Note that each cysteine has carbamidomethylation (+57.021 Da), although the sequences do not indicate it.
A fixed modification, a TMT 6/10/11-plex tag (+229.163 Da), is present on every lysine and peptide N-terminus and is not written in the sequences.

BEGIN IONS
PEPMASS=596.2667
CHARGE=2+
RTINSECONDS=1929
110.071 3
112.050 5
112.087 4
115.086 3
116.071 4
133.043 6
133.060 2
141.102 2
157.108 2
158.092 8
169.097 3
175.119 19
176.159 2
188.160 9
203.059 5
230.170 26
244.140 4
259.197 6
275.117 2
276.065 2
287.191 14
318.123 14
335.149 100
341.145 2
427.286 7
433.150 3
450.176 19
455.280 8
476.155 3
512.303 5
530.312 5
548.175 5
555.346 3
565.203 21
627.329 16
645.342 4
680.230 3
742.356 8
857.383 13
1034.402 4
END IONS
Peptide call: GPAGN(deam)N(deam)DCR (confidence 99%)
Modified residues: deamidation on N5 and deamidation on N6 | Chemical formula: C43[13C]4H75N14[15N]O19S | Monoisotopic mass: 1190.5189 Da | Mass error: -0.0 ppm | Intensity explained: 84% | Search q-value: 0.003 | Source protein: Serine/arginine-rich splicing factor 1 (SRSF1, Q07955) | Neutral mass: 1190.519 Da | Residues the ladder does not order: P2-A3
Marked peaks: 112.087 [immonium R-NH3], 133.043 [immonium C(cam)], 141.102 [internal PA-CO], 157.108 [y1-H2O], 158.092 [y1-NH3], 169.097 [internal PA], 175.119 [y1], 230.170 [cleaved tag], 259.197 [a1], 276.065 [internal DC], 287.191 [b1], 318.123 [y2-NH3], 335.149 [y2], 341.145 [internal PAGN(deam)], 427.286 [a3], 433.150 [y3-NH3], 450.176 [y3], 455.280 [b3], 512.303 [b4], 548.175 [y4-NH3], 565.203 [y4], 627.329 [b5], 680.230 [y5], 742.356 [b6], 857.383 [b7]

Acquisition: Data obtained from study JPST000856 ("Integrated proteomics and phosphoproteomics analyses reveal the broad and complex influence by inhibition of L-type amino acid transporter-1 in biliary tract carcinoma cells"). Species sampled: Homo sapiens. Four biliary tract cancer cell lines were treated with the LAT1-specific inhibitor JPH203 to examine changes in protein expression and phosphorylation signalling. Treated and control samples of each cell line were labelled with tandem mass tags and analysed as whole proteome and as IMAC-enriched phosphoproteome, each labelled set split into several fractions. Conditions of this sample: strain: KKU-100; material: biliary tract cancer cells; extract: whole proteome. The digestion used trypsin. The spectra were recorded on Q Exactive.